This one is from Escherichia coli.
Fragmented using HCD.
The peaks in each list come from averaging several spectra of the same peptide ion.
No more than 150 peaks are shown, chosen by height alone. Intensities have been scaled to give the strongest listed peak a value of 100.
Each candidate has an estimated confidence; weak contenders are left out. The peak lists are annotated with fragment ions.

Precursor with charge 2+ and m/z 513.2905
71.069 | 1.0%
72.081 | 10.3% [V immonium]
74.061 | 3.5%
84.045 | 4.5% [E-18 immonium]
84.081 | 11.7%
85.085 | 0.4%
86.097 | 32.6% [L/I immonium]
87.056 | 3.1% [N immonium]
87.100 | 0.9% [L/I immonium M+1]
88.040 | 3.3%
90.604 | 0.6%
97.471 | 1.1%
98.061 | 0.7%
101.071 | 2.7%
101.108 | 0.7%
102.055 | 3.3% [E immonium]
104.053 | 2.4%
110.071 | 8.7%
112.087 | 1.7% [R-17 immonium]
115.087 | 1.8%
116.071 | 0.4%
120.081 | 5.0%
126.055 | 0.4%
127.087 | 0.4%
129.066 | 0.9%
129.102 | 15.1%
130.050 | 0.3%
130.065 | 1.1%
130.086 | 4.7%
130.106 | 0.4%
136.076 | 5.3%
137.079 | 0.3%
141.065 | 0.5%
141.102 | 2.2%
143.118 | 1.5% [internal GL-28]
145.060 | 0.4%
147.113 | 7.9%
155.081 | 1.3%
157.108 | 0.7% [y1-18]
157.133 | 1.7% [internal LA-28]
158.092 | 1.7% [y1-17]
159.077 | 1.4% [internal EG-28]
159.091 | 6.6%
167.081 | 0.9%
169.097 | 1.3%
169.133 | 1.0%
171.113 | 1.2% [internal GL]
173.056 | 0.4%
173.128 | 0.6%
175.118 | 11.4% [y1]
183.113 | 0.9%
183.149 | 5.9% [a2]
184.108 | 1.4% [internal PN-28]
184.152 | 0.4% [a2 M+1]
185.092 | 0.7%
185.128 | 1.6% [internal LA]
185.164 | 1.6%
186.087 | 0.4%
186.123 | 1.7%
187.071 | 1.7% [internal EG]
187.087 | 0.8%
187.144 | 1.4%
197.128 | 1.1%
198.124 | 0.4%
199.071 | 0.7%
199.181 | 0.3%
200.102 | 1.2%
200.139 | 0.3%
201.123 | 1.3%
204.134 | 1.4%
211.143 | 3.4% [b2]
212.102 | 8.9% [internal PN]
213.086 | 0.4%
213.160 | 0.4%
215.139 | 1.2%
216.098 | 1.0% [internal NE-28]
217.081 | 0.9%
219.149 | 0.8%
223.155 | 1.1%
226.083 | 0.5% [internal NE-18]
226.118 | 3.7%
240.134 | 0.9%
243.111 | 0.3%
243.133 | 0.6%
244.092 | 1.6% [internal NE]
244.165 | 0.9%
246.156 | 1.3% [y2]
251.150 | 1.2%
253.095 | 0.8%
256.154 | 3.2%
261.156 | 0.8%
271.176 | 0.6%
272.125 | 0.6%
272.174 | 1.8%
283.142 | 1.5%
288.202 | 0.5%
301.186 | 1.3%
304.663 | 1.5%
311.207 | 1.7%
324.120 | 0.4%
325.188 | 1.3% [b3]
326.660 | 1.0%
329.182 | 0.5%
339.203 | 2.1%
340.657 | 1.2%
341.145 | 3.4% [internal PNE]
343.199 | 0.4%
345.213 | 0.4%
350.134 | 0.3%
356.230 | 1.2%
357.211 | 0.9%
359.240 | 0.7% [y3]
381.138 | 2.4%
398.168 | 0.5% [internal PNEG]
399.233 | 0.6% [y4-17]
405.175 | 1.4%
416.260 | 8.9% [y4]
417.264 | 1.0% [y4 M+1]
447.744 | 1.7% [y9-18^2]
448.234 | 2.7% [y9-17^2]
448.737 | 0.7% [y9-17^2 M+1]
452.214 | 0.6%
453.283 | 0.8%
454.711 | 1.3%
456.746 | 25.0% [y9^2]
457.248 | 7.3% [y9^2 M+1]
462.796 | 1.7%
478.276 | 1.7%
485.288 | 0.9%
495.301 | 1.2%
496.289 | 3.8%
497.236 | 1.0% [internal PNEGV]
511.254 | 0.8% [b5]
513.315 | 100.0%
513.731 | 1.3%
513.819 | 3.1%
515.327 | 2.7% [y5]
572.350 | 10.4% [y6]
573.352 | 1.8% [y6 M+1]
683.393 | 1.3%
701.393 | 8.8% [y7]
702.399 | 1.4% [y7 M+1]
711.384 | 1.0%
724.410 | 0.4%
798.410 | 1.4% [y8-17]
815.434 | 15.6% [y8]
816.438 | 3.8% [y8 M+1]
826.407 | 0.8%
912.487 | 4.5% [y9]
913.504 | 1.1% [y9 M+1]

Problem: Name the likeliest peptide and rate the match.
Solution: LPNEGVGLAR, probability 99%

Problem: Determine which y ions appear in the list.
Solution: y1, y2, y3, y4, y5, y6, y7, y8 and y9.

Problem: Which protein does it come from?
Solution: Phosphoenolpyruvate synthase (ppsA, P23538), residues 502 to 511.

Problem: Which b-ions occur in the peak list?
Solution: b2, b3 and b5.

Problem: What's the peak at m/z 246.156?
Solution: The peak at m/z 246.156 is y2: the last 2 residues (AR), charge 1+.